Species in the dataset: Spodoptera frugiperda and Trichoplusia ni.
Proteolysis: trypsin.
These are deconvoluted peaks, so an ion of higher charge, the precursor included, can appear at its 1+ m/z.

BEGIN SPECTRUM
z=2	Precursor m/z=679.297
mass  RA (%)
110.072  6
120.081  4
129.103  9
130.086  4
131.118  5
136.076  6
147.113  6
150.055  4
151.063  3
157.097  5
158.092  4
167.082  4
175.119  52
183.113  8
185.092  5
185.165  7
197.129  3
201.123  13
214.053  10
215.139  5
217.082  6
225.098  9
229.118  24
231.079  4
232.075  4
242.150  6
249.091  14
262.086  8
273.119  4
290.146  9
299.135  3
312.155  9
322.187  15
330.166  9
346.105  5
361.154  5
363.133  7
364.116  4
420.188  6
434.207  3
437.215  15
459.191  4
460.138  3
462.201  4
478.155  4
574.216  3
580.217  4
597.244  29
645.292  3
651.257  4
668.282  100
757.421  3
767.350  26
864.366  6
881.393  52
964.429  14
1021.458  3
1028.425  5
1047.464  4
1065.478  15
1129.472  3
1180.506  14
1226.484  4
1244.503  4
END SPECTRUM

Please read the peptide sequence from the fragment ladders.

The precursor, m/z 679.297 with charge state 2+, has neutral mass 1356.579 Da.

The y series goes from the C-terminus, and its starting value is water plus a proton (19.018):
y1 175.119: +156.101 = R
y2 290.146: +115.027 = D
y3 437.215: +147.069 = F
y4 597.244: +160.029 = C(+57.02)
y5 668.282: +71.038 = A
y6 767.350: +99.068 = V
y7 881.393: +114.043 = N
y8 1028.425: +147.032 = M(+15.99)
y9 1129.472: +101.047 = T
y10 1244.503: +115.031 = D
Gap between the last y ion and the whole peptide (MH+): 113.08 = L/I

The b-ion series, read from the N-terminus, with a start of 1.007 (one proton):
b2 229.118: +228.111 = a gap that fits D + L/I, or E + V, or M + P (order open)
b3 330.166: +101.048 = T

The match is IDTM(ox)NVAC(cam)FDR (calculated mass 1356.580 Da). Caveat: nothing in these steps tells L from I.

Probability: 0.99
Matched peaks: y1 at 175.119 | y2 at 290.146 | y3 at 437.215 | y4 at 597.244 | y5 at 668.282 | y6 at 767.350 | y7 at 881.393 | y8 at 1028.425 | y9 at 1129.472 | y10 at 1244.503 | b2 at 229.118 | b3 at 330.166 | y1-NH3 at 158.092 | y2-NH3 at 273.119 | y3-NH3 at 420.188 | y4-NH3 at 580.217 | y5-NH3 at 651.257 | y7-NH3 at 864.366 | y8-CH4SO at 964.429 | y9-CH4SO at 1065.478 | y10-CH4SO at 1180.506 | y10-H2O at 1226.484 | b3-H2O at 312.155 | b4-H2O at 459.191 | b5-NH3 at 574.216 | a2 at 201.123 | internal DT at 217.082 | internal TM(ox)-H2O at 231.079 | internal AC(cam) at 232.075 | internal TM(ox) at 249.091 | internal M(ox)N at 262.086 | internal DTM(ox)-H2O at 346.105 | internal M(ox)NV at 361.154 | internal TM(ox)N at 363.133 | internal DTM(ox) at 364.116 | internal TM(ox)NV at 462.201 | Imm-F at 120.081